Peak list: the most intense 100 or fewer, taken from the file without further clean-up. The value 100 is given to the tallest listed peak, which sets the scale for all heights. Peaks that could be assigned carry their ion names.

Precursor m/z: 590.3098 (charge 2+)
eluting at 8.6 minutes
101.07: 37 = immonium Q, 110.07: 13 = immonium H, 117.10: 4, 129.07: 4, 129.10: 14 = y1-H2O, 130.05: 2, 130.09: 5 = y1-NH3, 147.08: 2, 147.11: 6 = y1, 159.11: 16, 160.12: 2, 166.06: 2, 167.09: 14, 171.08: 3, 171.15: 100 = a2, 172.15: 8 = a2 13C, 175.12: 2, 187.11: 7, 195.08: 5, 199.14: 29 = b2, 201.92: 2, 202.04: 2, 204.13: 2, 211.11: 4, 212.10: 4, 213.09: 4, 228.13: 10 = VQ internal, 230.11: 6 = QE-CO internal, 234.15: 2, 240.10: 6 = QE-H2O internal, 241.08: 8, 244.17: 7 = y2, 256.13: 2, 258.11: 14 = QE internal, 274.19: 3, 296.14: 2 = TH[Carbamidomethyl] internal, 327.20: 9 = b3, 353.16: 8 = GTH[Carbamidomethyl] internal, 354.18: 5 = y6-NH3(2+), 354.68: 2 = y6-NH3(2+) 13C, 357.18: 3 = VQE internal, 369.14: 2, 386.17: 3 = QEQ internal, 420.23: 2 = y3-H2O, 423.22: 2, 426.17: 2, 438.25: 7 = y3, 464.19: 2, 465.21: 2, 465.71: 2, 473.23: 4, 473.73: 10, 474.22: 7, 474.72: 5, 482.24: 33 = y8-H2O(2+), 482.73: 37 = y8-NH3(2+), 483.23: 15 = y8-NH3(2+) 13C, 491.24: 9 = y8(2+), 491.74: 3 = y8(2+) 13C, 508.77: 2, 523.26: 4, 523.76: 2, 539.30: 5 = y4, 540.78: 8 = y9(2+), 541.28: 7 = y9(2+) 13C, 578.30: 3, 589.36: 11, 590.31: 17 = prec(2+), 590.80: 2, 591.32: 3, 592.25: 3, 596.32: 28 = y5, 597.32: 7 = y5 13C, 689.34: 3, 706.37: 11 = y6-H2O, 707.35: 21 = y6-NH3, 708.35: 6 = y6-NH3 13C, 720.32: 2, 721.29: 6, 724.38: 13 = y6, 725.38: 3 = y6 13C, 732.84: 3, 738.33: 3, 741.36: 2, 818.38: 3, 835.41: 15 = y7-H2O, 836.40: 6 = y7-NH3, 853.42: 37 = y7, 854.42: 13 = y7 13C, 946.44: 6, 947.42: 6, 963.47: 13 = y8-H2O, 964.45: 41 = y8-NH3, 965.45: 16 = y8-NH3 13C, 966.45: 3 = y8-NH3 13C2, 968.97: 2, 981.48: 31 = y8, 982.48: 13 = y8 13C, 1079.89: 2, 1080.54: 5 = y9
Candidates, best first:
#1 VVQEQGTH[Carbamidomethyl]PK - good, 90%
Formula: C50H82N16O17
Monoisotopic mass: 1178.6044 Da
Matched intensity: 78%
Bond coverage: 9 of 9
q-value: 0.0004
From protein: Myosin-9 (PAL_GLEAN10015410, L5KG11)
Position in protein: 546-555
Order not fixed by the main ion series: none

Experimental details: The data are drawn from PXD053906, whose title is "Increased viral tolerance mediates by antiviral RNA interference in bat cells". The specimen is from Pteropus alecto. Experimental condition: strain: PaKi (bat kidney cell line); material: cell lysate immunoprecipitate; treatment: Sindbis virus (SINV-GFP) infection; dose: MOI 0.5; time: 24 h post infection; extract: J2 anti-dsRNA antibody pull-down. The protease here was trypsin. Spectra from Q Exactive HF, fragmentation method HCD.